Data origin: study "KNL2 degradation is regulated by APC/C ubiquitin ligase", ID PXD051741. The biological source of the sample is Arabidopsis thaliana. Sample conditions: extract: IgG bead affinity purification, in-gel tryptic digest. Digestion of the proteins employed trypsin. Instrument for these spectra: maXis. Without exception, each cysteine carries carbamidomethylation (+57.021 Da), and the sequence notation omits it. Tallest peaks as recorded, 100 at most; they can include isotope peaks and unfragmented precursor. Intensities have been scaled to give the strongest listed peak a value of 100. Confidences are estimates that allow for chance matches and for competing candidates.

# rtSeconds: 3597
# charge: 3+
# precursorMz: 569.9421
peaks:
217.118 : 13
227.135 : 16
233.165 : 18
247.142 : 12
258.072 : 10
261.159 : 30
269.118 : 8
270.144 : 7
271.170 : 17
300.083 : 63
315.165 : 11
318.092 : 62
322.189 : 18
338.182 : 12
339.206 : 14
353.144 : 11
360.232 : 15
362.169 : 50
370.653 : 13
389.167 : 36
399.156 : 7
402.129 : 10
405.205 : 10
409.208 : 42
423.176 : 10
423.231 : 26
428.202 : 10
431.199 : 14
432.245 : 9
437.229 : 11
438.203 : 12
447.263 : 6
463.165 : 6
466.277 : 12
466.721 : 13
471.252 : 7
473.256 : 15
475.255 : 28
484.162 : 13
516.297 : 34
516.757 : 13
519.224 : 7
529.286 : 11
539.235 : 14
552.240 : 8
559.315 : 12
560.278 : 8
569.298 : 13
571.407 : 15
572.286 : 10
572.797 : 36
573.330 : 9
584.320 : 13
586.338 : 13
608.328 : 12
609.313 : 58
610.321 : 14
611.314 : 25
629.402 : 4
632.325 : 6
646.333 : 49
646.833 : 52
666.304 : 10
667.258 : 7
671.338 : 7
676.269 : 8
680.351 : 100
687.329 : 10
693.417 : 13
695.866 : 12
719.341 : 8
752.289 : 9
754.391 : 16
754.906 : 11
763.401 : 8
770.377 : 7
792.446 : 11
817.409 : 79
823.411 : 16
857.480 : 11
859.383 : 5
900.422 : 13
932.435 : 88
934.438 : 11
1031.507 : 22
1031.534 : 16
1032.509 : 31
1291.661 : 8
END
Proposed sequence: DSDVFLVDHAWTFR 99%
PTMs: none | Precursor error: -0.5 ppm | Explained intensity: 53% | Bond coverage: 10 of 13 | Observed mass: 1706.804 Da | Order not fixed by the main ion series: D1-D3, F13-R14
Fragment matches: 680.351 y5 | 932.435 y7 | 817.409 y6 | 300.083 b3-H2O | 318.092 b3 | 609.313 y4 | 646.833 y10++ M+1 | 362.169 internal-DVF | 646.333 y10++ | 409.208 y6++ | 572.797 y9++ | 261.159 internal-FL | 475.255 internal-DVFL | 423.231 y3 | 1031.507 y8 | 233.165 internal-FL-CO | 322.189 y2 | 610.321 y4 M+1 | 466.721 y7++ | 695.866 y11++ | 247.142 internal-VF | 1291.661 y10